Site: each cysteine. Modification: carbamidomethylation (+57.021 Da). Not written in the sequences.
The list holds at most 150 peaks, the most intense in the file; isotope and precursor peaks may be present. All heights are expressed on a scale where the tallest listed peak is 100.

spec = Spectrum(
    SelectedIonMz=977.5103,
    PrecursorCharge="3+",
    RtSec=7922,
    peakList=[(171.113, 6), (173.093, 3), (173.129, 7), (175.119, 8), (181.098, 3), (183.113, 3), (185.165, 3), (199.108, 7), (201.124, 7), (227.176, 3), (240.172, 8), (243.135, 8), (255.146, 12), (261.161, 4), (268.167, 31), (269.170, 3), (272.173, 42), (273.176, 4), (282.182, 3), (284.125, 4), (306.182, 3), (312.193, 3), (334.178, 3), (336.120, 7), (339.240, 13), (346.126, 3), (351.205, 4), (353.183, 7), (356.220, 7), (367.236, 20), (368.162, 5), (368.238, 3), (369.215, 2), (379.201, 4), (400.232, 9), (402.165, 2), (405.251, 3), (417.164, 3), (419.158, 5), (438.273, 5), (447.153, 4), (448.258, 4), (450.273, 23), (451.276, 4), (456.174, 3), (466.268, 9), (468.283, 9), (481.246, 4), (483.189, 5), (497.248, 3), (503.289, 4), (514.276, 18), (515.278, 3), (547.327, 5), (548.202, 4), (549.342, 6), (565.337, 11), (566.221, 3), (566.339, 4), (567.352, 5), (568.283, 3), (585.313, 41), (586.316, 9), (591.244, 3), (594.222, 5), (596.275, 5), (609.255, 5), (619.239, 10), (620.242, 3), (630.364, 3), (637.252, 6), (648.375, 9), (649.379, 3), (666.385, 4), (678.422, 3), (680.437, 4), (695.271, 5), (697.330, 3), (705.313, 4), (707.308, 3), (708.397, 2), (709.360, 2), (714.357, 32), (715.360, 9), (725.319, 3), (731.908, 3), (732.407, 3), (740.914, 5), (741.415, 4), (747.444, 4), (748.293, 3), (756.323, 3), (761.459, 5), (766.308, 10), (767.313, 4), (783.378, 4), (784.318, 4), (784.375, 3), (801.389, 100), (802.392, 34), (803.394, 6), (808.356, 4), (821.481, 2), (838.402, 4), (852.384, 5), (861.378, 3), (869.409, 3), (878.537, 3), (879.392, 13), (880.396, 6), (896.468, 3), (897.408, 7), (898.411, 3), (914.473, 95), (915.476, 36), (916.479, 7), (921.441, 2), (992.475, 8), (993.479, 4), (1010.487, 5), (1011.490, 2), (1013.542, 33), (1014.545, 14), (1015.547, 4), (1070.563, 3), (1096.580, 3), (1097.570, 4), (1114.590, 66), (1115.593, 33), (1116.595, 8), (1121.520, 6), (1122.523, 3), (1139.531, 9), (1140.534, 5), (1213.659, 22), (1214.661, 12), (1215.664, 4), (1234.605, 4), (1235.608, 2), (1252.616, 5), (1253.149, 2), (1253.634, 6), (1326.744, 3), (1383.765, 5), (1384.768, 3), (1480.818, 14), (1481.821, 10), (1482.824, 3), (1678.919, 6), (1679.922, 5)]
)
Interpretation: ATEDGYFLLELPTPGLVTVLSEANQPR (very strong)
Modifications: none | Monoisotopic mass: 2929.5073 Da | Backbone bonds with an ion: 22 of 26 | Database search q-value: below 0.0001 | Protein's organism: Fusobacterium nucleatum | Precursor neutral mass: 2929.509 Da
Fragment ions: 171.113: internal-GL; 173.093: b2; 173.129: internal-VT-CO; 175.119: y1; 181.098: internal-PT-H2O; 183.113: internal-VT-H2O; 199.108: internal-PT; 201.124: internal-VT; 227.176: internal-LL; 243.135: internal-LE; 255.146: y2-NH3; 261.161: internal-FL; 268.167: internal-PGL; 269.170: internal-PGL iso1; 272.173: y2; 273.176: y2 iso1; 284.125: b3-H2O; 312.193: internal-LPT; 336.120: internal-DGY; 346.126: internal-TED; 353.183: internal-PTPG; 356.220: internal-LLE; 367.236: internal-PGLV; 368.162: internal-GYF; 368.238: internal-PGLV iso1; 369.215: internal-TPGL; 400.232: y3; 402.165: internal-SEAN; 417.164: b4; 456.174: b5-H2O; 466.268: internal-PTPGL; 468.283: internal-PGLVT; 481.246: internal-GYFL; 483.189: internal-DGYF; 497.248: y4-NH3; 503.289: internal-FLLE; 514.276: y4; 515.278: y4 iso1; 565.337: internal-PTPGLV; 566.339: internal-PTPGLV iso1; 567.352: internal-PGLVTV; 568.283: y5-NH3; 585.313: y5; 586.316: y5 iso1; 609.255: a6; 619.239: b6-H2O; 620.242: b6-H2O iso1; 637.252: b6; 697.330: y6-NH3; 714.357: y6; 715.360: y6 iso1; 731.908: y14-H2O++; 732.407: y14-NH3++; 740.914: y14++; 741.415: y14++ iso1; 756.323: a7; 766.308: b7-H2O; 767.313: b7-H2O iso1; 783.378: y7-H2O; 784.318: b7; 784.375: y7-H2O iso1; 801.389: y7; 802.392: y7 iso1; 803.394: y7 iso2; 869.409: a8; 879.392: b8-H2O; 880.396: b8-H2O iso1; 896.468: y8-H2O; 897.408: b8; 898.411: b8 iso1; 914.473: y8; 915.476: y8 iso1; 916.479: y8 iso2; 992.475: b9-H2O; 993.479: b9-H2O iso1; 1010.487: b9; 1011.490: b9 iso1; 1013.542: y9; 1014.545: y9 iso1; 1015.547: y9 iso2; 1096.580: y10-H2O; 1097.570: y10-NH3; 1114.590: y10; 1115.593: y10 iso1; 1116.595: y10 iso2; 1121.520: b10-H2O; 1122.523: b10-H2O iso1; 1139.531: b10; 1140.534: b10 iso1; 1213.659: y11; 1214.661: y11 iso1; 1215.664: y11 iso2; 1234.605: b11-H2O; 1235.608: b11-H2O iso1; 1252.616: b11; 1326.744: y12; 1383.765: y13; 1384.768: y13 iso1; 1480.818: y14; 1481.821: y14 iso1; 1482.824: y14 iso2; 1678.919: y16; 1679.922: y16 iso1

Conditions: Taxonomy: Fusobacterium nucleatum subsp. nucleatum ATCC 23726. Sample conditions: strain: ATCC 23726; material: cells; genome: NZ_CP028109.1. For digestion, trypsin was used. Run on Orbitrap Fusion, fragmented with HCD.